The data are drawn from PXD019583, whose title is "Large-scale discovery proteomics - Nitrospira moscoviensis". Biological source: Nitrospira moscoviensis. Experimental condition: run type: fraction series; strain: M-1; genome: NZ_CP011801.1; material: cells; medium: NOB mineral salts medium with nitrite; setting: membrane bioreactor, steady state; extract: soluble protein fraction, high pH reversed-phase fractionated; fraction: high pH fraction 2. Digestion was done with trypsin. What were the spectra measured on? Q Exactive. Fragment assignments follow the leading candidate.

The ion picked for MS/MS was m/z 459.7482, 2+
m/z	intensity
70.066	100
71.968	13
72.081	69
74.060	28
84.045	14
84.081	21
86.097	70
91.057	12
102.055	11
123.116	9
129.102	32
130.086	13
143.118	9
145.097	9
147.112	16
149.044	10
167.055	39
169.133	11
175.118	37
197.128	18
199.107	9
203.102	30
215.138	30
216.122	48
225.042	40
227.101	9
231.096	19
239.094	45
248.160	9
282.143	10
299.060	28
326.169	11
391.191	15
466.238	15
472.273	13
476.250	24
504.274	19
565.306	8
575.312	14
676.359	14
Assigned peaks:
86.10  L/I immonium
175.12  y1
215.14  a2
74.06  T immonium
504.27  y4
391.19  y3
84.05  E-H2O immonium
575.31  y5
676.36  y6
326.17  b3-H2O
102.06  a1
Peptide candidates: {"ELTALTDR": "75%", "TEVLPMTK": "20%"}
The fragments do not clearly separate these candidates.